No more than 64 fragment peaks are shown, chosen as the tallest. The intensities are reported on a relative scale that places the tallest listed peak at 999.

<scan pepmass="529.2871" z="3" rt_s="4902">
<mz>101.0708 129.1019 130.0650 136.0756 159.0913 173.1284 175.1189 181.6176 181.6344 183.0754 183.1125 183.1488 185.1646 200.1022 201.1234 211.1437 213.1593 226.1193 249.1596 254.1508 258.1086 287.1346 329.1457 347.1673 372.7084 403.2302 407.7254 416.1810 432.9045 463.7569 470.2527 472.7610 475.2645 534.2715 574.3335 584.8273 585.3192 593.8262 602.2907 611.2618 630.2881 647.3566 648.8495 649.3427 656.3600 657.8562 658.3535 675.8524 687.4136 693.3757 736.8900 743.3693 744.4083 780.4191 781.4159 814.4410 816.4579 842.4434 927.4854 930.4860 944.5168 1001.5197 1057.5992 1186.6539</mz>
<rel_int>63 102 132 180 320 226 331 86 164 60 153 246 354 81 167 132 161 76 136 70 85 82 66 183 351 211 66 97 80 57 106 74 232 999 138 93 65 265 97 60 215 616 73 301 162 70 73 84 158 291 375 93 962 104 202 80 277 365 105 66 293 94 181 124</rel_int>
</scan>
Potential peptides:
- LSAQELQELVKGDR - firm, 99%
Modified residues: none; Chemical formula: C67H116N20O24; Calculated monoisotopic mass: 1584.8471 Da; Share of listed intensity explained: 38%; Backbone bonds with an ion: 12 of 13; Order taken from the database: G12-D13
Ions assigned:
101.0708 Imm-Q
173.1284 a2
175.1189 y1
183.1125 b2-H2O
201.1234 b2
254.1508 b3-H2O
287.1346 int SAQ
329.1457 int AQE
347.1673 y3
416.1810 int SAQE
463.7569 y8-H2O^2+
472.7610 y8^2+
475.2645 y4
574.3335 y5
584.8273 y10-H2O^2+
585.3192 y10-NH3^2+
593.8262 y10^2+
649.3427 y11-NH3^2+
657.8562 y11^2+
658.3535 y11^2+ 13C
687.4136 y6
693.3757 y12^2+
736.8900 y13^2+
816.4579 y7
927.4854 y8-NH3
944.5168 y8
1057.5992 y9
1186.6539 y10

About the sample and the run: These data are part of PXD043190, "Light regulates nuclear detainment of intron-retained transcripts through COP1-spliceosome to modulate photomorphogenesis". Sample source (organism): Arabidopsis thaliana. Sample conditions: genotype: DCS3 overexpression (HA tag); treatment: immunoprecipitation bait DCS3 (HA tag). The digesting enzyme was trypsin. Note that the data were acquired on Orbitrap Fusion with HCD fragmentation.